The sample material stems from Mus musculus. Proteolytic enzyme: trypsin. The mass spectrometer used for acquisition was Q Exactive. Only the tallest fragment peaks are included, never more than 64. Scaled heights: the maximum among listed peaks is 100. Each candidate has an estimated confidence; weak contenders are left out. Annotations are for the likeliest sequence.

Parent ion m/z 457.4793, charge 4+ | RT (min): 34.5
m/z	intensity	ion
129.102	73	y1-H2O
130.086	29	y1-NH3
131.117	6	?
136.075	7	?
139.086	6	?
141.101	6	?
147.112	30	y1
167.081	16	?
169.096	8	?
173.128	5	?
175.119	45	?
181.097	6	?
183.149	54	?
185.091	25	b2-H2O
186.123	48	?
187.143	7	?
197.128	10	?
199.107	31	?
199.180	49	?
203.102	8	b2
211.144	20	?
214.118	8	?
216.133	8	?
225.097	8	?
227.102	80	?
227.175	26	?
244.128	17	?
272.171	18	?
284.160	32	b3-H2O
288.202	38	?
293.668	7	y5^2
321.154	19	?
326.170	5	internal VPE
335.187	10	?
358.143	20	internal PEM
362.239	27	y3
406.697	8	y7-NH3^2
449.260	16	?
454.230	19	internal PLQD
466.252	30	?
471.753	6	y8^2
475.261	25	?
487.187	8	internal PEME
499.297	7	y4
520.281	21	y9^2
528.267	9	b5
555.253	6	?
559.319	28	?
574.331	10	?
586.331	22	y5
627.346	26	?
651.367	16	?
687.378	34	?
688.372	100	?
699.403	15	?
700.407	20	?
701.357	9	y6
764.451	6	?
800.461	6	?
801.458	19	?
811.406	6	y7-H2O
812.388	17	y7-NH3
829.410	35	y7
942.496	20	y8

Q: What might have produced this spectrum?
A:
#1 TTVPEMEPLQDSHSKK (prob. 99%)

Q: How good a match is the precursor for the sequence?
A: Calc. m/z 457.4793, error 0.0 ppm.